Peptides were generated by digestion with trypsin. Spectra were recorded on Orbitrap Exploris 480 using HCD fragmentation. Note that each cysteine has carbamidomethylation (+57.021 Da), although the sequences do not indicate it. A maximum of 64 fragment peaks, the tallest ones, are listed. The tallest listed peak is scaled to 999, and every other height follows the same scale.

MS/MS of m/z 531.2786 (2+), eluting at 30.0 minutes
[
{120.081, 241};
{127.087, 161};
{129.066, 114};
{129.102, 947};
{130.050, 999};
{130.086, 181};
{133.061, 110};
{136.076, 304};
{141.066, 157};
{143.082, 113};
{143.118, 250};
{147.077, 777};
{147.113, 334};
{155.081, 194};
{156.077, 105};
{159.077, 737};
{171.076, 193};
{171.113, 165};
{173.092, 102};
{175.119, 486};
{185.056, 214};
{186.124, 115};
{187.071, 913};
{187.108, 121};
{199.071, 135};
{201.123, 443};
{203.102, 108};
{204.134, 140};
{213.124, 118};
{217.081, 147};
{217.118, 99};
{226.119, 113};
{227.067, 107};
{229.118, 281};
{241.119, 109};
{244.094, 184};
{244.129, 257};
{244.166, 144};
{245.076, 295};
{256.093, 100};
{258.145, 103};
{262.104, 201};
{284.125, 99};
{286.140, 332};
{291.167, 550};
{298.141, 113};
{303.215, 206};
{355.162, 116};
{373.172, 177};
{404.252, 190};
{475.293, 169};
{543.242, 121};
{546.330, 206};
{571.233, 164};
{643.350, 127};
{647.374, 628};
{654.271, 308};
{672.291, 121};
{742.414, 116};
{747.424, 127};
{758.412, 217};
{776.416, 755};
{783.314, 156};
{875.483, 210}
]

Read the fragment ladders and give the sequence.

For precursor m/z 531.2786 and charge 2+: neutral mass 1060.543 Da.

Reading the y ions from the C-terminus, with water plus a proton (19.018) as the start:
y1 147.113: +128.095 = K
y2 204.134: +57.021 = G
y3 291.167: +87.033 = S
y4 404.252: +113.085 = L/I
y5 475.293: +71.041 = A
y6 546.330: +71.037 = A
y7 647.374: +101.044 = T
y8 776.416: +129.042 = E
y9 875.483: +99.067 = V
From: last y ion; to: whole peptide (MH+); difference: 186.07 = perhaps W, or A + D, or E + G (order unknown)

b series | from N-terminus | start H+ (1.007):
b ion 187.071: +186.064 = perhaps W, or A + D, or E + G (order unknown)
b ion 286.140: +99.069 = V

What the steps support is {186.064}VETAALSGK; they leave the rest open. L = Leu or Ile.

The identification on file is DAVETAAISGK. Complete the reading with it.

DA weighs 186.064, for the gap of 186.064.
Calculated mass 1060.540 Da; observed 1060.543 Da.

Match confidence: near certain
Identified fragments: {"y1-H2O": 129.10, "y1-NH3": 130.09, "y1": 147.11, "a2": 159.08, "y2-H2O": 186.12, "b2": 187.07, "y2-NH3": 187.11, "y2": 204.13, "internal-TAA-H2O": 226.12, "internal-TAA": 244.13, "a3": 258.15, "b3": 286.14, "y3": 291.17, "internal-ETAA": 373.17, "y4": 404.25, "y5": 475.29, "y6": 546.33, "y7": 647.37, "y8-H2O": 758.41, "y8": 776.42, "y9": 875.48}